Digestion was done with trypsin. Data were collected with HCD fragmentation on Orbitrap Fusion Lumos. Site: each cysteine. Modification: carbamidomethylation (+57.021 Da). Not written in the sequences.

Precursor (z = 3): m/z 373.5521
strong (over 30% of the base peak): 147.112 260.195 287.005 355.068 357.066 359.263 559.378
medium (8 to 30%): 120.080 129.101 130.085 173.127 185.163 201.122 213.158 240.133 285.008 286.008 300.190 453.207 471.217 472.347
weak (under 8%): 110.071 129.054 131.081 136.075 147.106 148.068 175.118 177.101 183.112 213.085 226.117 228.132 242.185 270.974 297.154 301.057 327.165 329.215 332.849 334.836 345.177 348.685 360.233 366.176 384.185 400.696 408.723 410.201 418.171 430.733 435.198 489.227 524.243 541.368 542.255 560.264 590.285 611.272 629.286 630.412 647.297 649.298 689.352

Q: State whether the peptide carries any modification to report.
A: No reportable modification.

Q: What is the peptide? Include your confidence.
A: EKGSSASLVLK, probability 99%

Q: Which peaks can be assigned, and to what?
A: y1-H2O (129.101); y1-NH3 (130.085); y1 (147.112); b2-H2O (240.133); y2-H2O (242.185); y2 (260.195); b3-H2O (297.154); internal-SLV (300.190); y3 (359.263); b4-H2O (384.185); b5-H2O (471.217); y4 (472.347); b5 (489.227); y5-H2O (541.368); b6-H2O (542.255); y5 (559.378); b6 (560.264); b7-H2O (629.286); y6 (630.412); b7 (647.297)

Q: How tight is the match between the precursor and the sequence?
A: Calculated m/z 373.5520 implies an error of +0.2 ppm.

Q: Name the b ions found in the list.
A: b5, b6 and b7.

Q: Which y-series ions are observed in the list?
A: y1, y2, y3, y4, y5 and y6.

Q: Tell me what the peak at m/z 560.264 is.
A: Peak at m/z 560.264, assigned b6: the first 6 residues (EKGSSA), charge 1+.